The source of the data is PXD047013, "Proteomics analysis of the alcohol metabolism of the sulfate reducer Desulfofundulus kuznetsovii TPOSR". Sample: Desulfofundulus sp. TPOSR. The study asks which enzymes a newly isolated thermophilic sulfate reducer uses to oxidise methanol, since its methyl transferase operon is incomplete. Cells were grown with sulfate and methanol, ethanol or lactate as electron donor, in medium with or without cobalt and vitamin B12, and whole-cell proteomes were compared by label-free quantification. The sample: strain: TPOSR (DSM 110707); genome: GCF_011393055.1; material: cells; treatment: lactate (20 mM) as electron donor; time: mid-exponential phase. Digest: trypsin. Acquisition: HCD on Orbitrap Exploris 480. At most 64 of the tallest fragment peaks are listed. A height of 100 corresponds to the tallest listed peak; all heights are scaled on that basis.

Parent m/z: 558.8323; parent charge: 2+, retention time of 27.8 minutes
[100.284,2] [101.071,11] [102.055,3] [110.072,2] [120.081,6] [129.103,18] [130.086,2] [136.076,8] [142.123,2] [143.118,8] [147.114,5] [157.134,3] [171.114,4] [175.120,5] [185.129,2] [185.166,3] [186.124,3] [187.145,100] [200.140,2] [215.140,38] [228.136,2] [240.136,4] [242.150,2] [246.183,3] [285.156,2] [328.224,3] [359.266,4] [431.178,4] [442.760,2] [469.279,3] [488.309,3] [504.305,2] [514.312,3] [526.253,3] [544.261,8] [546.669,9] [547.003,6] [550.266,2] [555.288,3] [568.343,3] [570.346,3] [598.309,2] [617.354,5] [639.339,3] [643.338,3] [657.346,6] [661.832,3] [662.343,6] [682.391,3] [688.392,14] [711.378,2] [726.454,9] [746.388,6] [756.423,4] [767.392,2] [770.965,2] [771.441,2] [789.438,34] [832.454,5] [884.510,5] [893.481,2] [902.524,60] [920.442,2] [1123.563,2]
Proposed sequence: TILTAEELVK
Conf.: secure
Mods: none | Elemental formula: C50H89N11O17 | Calculated mass: 1115.6438 Da | Error: +5.6 ppm | Intensity explained: 62% | Bonds covered: 8 of 9 | Neutral mass: 1115.650 Da
Annotated peaks: 102.055 (imm E); 129.103 (y1-H2O); 130.086 (y1-NH3); 147.114 (y1); 187.145 (a2); 215.140 (b2); 246.183 (y2); 328.224 (b3); 359.266 (y3); 431.178 (internal TAEE); 442.760 (y8-H2O²⁺); 488.309 (y4); 617.354 (y5); 688.392 (y6); 789.438 (y7); 884.510 (y8-H2O); 902.524 (y8)